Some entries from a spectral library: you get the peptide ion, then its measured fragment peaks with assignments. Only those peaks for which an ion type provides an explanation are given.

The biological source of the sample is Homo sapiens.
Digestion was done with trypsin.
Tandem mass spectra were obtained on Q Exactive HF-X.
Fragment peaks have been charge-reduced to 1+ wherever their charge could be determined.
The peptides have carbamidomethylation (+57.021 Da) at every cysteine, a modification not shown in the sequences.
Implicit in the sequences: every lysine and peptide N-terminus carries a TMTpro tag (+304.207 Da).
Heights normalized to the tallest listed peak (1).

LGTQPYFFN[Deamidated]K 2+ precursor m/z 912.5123
451.321 : 1.00 "y1", 305.214 : 0.75 "tag ion", 418.299 : 0.75 "b1", 1120.602 : 0.30 "y6", 704.428 : 0.29 "b4", 390.304 : 0.28 "a1"
548.375 : 0.22 "a3", 136.076 : 0.19 "imm Y", 120.081 : 0.14 "imm F", 576.370 : 0.14 "b3", 475.322 : 0.12 "b2", 566.347 : 0.11 "y2"
696.392 : 0.10 "y3-17", 713.417 : 0.09 "y3", 676.433 : 0.08 "a4", 860.484 : 0.07 "y4", 686.416 : 0.07 "b4-18"
Confidence in the match: highly likely, 95%

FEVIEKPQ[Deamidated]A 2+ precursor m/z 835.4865
680.395 : 1.00 "b3", 581.327 : 0.84 "b2", 1669.965 : 0.79 "parent", 305.215 : 0.71 "tag ion", 922.523 : 0.70 "b5", 793.480 : 0.68 "b4"
1354.826 : 0.57 "b6", 748.455 : 0.48 "y4", 452.284 : 0.39 "b1", 562.353 : 0.27 "int EK", 877.496 : 0.25 "y5", 1326.830 : 0.21 "a6"
990.581 : 0.20 "y6", 652.401 : 0.20 "a3", 424.289 : 0.19 "a1", 675.438 : 0.14 "int IEK", 316.151 : 0.13 "y3", 553.332 : 0.10 "a2"
1580.917 : 0.09 "b8", 765.484 : 0.09 "a4", 1089.651 : 0.08 "y7", 894.528 : 0.08 "a5", 227.103 : 0.06 "int PQ[Deamidated]", 774.506 : 0.06 "int VIEK"
1218.687 : 0.05 "y8", 859.484 : 0.04 "y5-18"
Confidence in the match: almost certain, 98%

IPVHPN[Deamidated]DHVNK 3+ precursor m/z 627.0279
418.299 : 1.00 "b1", 110.072 : 0.94 "imm H", 565.364 : 0.51 "y2", 614.420 : 0.49 "b3", 390.304 : 0.33 "a1", 1128.597 : 0.32 "y7"
801.491 : 0.25 "y4", 305.214 : 0.24 "tag ion", 916.518 : 0.23 "y5", 664.432 : 0.22 "y3", 253.093 : 0.18 "int DH", 451.320 : 0.17 "y1"
465.173 : 0.17 "int HPN[Deamidated]D", 751.479 : 0.16 "b4", 586.426 : 0.13 "a3", 334.188 : 0.13 "int PVH", 328.114 : 0.12 "int PN[Deamidated]D", 564.242 : 0.11 "int PN[Deamidated]DHV"
1031.544 : 0.11 "y6", 515.352 : 0.09 "b2", 237.135 : 0.09 "int VH", 723.485 : 0.09 "a4", 209.140 : 0.08 "int VH-28", 368.120 : 0.07 "int N[Deamidated]DH"
352.162 : 0.06 "int DHV", 678.284 : 0.05 "int PN[Deamidated]DHVN", 546.267 : 0.04 "int PVHPN[Deamidated]", 1461.776 : 0.04 "y10", 235.119 : 0.04 "int HP", 963.558 : 0.04 "b6"
467.188 : 0.04 "int N[Deamidated]DHV", 376.242 : 0.03 "b4^2+", 225.098 : 0.03 "int DH-28", 539.797 : 0.03 "b7^2+", 213.087 : 0.03 "int PN[Deamidated]", 350.146 : 0.03 "int HPN[Deamidated]"
548.337 : 0.03 "y2-17"
Confidence in the match: almost certain, 99%

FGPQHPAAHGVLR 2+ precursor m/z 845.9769
820.481 : 1.00 "y8", 452.284 : 0.95 "b1", 175.119 : 0.67 "y1", 871.477 : 0.63 "b5", 509.306 : 0.63 "b2", 734.418 : 0.63 "b4"
424.289 : 0.62 "a1", 305.215 : 0.40 "tag ion", 1110.604 : 0.35 "b8", 1039.566 : 0.34 "b7", 444.294 : 0.33 "y4", 581.353 : 0.31 "y5"
110.072 : 0.29 "imm H", 533.284 : 0.29 "int PAAHGV", 843.482 : 0.29 "a5", 1222.651 : 0.27 "y12-17", 957.541 : 0.24 "y9", 706.424 : 0.23 "a4"
652.390 : 0.20 "y6", 1403.755 : 0.18 "b11", 803.454 : 0.17 "y8-17", 723.427 : 0.15 "y7", 377.194 : 0.14 "int HPAA", 940.520 : 0.12 "y9-17"
288.204 : 0.12 "y2", 1165.623 : 0.11 "y11-17", 434.216 : 0.11 "int QHPA", 294.157 : 0.10 "int HGV"
Confidence in the match: almost certain, 99%